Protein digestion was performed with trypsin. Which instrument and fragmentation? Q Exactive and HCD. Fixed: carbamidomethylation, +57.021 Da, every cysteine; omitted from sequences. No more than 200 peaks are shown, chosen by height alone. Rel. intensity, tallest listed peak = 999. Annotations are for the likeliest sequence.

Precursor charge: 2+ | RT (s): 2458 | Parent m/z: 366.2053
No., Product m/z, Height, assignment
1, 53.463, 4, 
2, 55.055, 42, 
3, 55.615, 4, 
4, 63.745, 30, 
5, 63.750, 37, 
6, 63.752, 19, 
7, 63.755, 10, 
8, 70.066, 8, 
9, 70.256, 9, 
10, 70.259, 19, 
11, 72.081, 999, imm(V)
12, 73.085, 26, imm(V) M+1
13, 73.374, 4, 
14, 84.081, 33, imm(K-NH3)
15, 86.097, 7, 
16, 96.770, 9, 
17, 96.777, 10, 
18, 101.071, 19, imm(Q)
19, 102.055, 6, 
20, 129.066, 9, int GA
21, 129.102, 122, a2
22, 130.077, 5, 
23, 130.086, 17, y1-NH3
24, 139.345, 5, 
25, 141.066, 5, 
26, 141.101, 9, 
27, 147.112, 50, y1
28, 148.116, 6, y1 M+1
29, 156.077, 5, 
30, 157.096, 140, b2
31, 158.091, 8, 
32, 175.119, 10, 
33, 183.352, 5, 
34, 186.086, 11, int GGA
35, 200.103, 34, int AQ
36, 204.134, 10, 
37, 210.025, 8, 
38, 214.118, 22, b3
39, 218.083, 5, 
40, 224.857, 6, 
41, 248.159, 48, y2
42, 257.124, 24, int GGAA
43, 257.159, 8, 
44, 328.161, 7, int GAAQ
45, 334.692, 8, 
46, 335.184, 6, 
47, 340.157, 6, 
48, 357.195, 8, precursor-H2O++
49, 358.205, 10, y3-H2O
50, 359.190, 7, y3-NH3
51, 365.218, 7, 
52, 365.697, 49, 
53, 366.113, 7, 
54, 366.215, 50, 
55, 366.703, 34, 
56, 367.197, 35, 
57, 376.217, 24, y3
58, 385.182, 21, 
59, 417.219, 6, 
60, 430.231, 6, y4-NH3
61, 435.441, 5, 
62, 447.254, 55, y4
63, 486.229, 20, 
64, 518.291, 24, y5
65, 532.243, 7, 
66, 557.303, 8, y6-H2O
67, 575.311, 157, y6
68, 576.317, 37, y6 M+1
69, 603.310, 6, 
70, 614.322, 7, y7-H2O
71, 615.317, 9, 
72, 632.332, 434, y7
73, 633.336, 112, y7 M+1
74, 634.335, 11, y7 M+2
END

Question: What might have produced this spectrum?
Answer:
#1 VGGAAQTK	0.99